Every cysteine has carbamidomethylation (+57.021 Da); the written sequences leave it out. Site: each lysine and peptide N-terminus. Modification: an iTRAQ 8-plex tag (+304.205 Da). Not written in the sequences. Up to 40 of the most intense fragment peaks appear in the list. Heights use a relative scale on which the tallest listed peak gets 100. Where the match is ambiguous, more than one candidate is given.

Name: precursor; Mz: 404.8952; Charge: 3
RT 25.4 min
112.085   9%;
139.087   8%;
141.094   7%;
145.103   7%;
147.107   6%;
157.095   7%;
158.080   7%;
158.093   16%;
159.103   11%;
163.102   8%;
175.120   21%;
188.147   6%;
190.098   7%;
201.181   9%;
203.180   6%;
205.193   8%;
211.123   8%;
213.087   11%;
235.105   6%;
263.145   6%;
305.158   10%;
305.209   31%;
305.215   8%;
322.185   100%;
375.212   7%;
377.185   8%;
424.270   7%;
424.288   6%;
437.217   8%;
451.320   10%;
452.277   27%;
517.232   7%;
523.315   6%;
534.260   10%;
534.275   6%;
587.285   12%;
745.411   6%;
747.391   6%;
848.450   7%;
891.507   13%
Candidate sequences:
  FARPDFR [99%]
Theoretical neutral mass: 1211.6718 Da
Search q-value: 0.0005
Species: Felis catus
Fragment ions:
- y1 +R, 175.12
- y2 +F, 322.19
- y3 +D, 437.22
- y4 +P, 534.26
- b1 +F, 452.28
- b2 +A, 523.32
- b5 +RPD, 891.51
- y1-NH3, 158.09
- y2-NH3, 305.16
- y4-NH3, 517.23
- a1, 424.29
- internal-PD, 213.09
- R-NH3 immonium, 112.09
- intact tag, 305.21

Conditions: Derived from Felis catus. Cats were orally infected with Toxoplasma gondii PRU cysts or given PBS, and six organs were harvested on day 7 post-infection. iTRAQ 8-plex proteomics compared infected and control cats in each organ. Conditions of this sample: time: 7 days post-infection. Proteins were subjected to digestion with trypsin. The instrument used was TripleTOF 5600.